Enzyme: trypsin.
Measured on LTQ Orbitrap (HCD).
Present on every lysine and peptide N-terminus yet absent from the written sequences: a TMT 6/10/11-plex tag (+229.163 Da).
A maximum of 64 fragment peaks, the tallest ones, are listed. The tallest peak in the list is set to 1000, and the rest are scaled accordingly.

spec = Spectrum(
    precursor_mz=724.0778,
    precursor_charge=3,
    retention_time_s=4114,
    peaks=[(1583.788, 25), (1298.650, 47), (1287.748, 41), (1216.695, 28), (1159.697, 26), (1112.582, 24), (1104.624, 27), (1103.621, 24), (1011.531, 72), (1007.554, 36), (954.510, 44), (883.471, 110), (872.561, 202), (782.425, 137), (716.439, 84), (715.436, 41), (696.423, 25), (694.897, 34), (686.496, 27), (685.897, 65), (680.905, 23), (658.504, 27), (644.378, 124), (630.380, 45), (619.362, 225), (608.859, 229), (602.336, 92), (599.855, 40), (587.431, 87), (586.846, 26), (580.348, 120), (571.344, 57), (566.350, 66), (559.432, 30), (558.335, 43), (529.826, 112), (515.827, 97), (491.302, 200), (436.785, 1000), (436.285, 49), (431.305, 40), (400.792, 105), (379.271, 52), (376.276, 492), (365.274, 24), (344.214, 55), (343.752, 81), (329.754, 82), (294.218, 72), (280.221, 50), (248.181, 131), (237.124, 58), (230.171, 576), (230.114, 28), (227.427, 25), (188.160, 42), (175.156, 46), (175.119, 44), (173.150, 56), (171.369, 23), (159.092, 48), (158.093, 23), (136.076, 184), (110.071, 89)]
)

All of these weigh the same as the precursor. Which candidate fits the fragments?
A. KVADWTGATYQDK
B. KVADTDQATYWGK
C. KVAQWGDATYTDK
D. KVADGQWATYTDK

Candidate A. The b and y ion matches total 24 for A, 18 for B, 8 for C and 11 for D.

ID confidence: 0.99
Explained peaks:
- b4 2+, 436.785
- whole tag, 230.171
- y1, 376.276
- b7 2+, 608.859
- y3, 619.362
- b4, 872.561
- y2, 491.302
- Y immonium, 136.076
- y4, 782.425
- b8 2+, 644.378
- b6 2+, 580.348
- b5 2+, 529.826
- y5, 883.471
- y3-NH3, 602.336
- b1, 587.431
- b2 2+, 343.752
- y7, 1011.531
- b1 2+, 294.218
- b9-H2O 2+, 685.897
- b6-H2O 2+, 571.344
- b3 2+, 379.271
- W immonium, 159.092
- y9, 1298.650
- y6, 954.510
- b8, 1287.748
- b7-H2O 2+, 599.855
- b9 2+, 694.897
- a1, 559.432
- internal TGA, 230.114
- a2, 658.504
- b2, 686.496
- b6, 1159.697
- y12, 1583.788
- y8, 1112.582